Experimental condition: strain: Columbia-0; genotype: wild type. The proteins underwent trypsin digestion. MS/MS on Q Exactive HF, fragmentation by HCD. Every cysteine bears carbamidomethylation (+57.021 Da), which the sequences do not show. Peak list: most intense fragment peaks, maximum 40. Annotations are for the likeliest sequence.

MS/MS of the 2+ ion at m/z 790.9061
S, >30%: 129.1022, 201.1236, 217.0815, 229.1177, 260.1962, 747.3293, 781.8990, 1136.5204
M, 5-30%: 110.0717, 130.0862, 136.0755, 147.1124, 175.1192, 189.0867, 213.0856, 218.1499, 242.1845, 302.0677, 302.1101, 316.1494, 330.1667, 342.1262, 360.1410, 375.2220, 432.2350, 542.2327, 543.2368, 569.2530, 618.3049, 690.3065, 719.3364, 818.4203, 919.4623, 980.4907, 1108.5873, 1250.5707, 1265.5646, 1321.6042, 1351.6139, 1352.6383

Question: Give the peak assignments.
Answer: 260.1962 [y2+], 129.1022 [y1-H2O+], 781.8990 [precursor-H2O++], 147.1124 [y1+], 1108.5873 [y9+], 980.4907 [y8+], 360.1410 [b3+], 375.2220 [y3+], 1321.6042 [b11+], 130.0862 [y1-NH3+], 213.0856 [b2-H2O+], 242.1845 [y2-H2O+], 342.1262 [b3-H2O+]

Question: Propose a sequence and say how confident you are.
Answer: ETELKETFEVDLK
Confidence: almost certain, 99%

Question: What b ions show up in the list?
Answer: b3 and b11.

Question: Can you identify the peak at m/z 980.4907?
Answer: The ion observed at m/z 980.4907 is y8+. It represents the last 8 residues (ETFEVDLK), charge 1+.

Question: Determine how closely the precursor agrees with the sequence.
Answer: Calculated m/z: 790.9063; error: -0.3 ppm.

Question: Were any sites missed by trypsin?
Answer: The missed-cleavage count is 1, with no cut after K5.